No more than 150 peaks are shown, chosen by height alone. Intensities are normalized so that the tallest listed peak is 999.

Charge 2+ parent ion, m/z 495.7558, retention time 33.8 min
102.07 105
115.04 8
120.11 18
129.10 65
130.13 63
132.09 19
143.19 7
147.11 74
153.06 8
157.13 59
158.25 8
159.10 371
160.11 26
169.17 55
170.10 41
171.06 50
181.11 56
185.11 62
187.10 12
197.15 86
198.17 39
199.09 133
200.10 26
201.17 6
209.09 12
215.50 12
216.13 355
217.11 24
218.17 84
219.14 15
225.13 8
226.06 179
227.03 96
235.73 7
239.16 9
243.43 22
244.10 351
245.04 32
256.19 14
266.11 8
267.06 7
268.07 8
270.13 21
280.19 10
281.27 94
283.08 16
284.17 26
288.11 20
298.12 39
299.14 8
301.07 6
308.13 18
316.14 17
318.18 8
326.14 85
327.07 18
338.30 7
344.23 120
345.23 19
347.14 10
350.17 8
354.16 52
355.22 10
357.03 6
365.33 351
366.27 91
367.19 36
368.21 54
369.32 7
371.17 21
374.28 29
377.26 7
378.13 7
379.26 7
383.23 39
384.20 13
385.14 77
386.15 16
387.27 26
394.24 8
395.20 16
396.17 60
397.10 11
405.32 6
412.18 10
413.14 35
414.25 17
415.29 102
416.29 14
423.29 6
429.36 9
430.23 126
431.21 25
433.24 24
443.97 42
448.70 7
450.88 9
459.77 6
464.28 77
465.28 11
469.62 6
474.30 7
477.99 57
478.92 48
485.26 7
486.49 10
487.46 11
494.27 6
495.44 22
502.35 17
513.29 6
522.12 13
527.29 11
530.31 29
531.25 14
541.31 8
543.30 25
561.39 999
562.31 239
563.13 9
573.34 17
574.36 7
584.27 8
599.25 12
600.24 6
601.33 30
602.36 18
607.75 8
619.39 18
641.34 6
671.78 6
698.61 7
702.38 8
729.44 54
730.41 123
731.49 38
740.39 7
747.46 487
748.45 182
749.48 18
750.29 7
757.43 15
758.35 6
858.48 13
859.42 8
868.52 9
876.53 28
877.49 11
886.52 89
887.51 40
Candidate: NEWPVFAK - 99%
Formula: C48H67N11O12; Theoretical neutral mass: 989.4971 Da; Backbone bonds with an ion: 7 of 7; Protein: Glucanase (Ccel_0734, B8I7V6); Protein's organism: Ruminiclostridium cellulolyticum
Peak assignments:
- y1-H2O, 129.10
- y1, 147.11
- W immonium, 159.10
- a2, 216.13
- y2, 218.17
- b2-H2O, 226.06
- b2, 244.10
- y5²⁺, 281.27
- y3, 365.33
- y3 iso1, 366.27
- y6²⁺, 374.28
- b3-NH3, 413.14
- b3, 430.23
- b3 iso1, 431.21
- y4, 464.28
- y4 iso1, 465.28
- y5, 561.39
- y5 iso1, 562.31
- y6-H2O, 729.44
- y6-NH3, 730.41
- y6-NH3 iso1, 731.49
- y6, 747.46
- y6 iso1, 748.45
- y7, 876.53
- y7 iso1, 877.49

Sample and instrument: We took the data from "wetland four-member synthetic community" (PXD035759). Sample details: organism: Ruminiclostridium cellulolyticum + Desulfovibrio vulgaris + Methanospirillum hungatei + Methanosaeta concilii; strain: H10 + Hildenborough + JF-1 + GP6; material: cells (quad-culture cell pellet); medium: modified VM medium with 10 g/L cellulose. The digestion used trypsin. These are HCD spectra acquired on LTQ Orbitrap Elite. Expect fragment mass errors of up to 0.5 m/z.